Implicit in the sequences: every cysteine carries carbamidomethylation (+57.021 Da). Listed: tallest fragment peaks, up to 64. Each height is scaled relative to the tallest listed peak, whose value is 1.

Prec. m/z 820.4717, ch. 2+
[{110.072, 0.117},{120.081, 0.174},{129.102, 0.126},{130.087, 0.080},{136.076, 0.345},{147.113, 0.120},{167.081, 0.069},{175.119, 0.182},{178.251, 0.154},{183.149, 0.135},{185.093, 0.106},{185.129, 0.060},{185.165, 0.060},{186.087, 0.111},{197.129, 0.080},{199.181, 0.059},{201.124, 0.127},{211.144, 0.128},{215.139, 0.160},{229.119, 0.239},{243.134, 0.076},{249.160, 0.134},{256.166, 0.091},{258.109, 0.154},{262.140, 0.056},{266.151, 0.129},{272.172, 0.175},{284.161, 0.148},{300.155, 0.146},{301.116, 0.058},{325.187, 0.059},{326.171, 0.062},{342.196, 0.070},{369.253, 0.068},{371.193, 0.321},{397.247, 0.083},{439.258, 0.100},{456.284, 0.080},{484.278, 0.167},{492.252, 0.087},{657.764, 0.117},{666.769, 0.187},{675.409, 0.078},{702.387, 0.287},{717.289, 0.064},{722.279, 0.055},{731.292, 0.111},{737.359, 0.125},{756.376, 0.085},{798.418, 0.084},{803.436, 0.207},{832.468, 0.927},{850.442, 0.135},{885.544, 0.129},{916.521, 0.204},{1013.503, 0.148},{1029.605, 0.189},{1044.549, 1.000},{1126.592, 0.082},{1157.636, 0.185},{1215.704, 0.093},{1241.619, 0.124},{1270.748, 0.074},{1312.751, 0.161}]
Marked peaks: 129.10 [y1-H2O], 130.09 [y1-NH3], 147.11 [y1], 201.12 [a2], 229.12 [b2], 262.14 [y2], 492.25 [y4], 702.39 [y6], 803.44 [y7], 916.52 [y8], 1029.61 [y9], 1215.70 [y11], 1312.75 [y12]
Plausible peptides:
1) IDVPSVLLTPIMVDK	near certain
Modified residues: none
Formula: C75H130N16O22S
Calculated mass: 1638.9266 Da
Precursor mass error: +1.4 ppm
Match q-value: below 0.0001
Organism: Moorella thermoacetica
Residues the ladder does not order: I1-D2, S5-V6, P10-I11, M12-V13
Another precursor seems to contribute: NADVDLYISFDNVR, charge 2, m/z 820.90; its peaks: 175.12 [y1], 186.09 [b2], 301.12 [b3], 737.36 [y6], 850.44 [y7], 1013.50 [y8], 1126.59 [y9], 1241.62 [y10]

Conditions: Taxonomy: Moorella thermoacetica ATCC 39073. Conditions of this sample: strain: ATCC 39073. Digestion was done with trypsin. The instrument was Orbitrap Fusion Lumos, and the fragmentation method was HCD.